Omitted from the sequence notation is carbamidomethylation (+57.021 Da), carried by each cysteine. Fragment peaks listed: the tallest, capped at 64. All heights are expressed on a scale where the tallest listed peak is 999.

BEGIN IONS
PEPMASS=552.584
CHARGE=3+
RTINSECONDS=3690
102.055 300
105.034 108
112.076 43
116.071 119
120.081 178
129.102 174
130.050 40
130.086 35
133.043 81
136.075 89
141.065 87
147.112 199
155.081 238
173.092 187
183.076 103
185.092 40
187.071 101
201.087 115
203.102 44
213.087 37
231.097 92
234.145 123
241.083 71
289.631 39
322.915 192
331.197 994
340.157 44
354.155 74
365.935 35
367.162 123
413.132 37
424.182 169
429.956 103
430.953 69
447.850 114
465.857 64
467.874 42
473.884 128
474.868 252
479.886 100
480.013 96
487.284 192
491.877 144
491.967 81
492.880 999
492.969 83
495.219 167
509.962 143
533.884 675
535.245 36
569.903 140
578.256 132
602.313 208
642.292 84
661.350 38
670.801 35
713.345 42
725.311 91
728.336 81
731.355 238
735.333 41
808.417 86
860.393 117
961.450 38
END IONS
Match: EAPGPN(deam)GATEEDGVPSK [0.99]
Theoretical neutral mass: 1654.7322 Da
Intensity explained: 41%
Residues whose order the peaks leave open: E1-A2, P3-A8, G13-V14
Peak annotations:
a1	102.06
y1-18	129.10
y1-17	130.09
y1	147.11
a2	173.09
b2-18	183.08
b2	201.09
y2	234.15
y3	331.20
internal PGPN(deam)	367.16
internal PGPN(deam)G	424.18
y5	487.28
internal PGPN(deam)GA	495.22
y6	602.31
y13-18^2+	642.29
y14-18^2+	670.80
y7-18	713.35
y15^2+	728.34
y7	731.36
y8	860.39
y9	961.45

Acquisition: The sample analysed here came from Homo sapiens. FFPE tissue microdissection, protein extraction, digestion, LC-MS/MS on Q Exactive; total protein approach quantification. Experimental condition: material: colorectal tissue, microdissected cells (FFPE); clinical group: normal mucosa. Digestion: trypsin. Frag. method: HCD.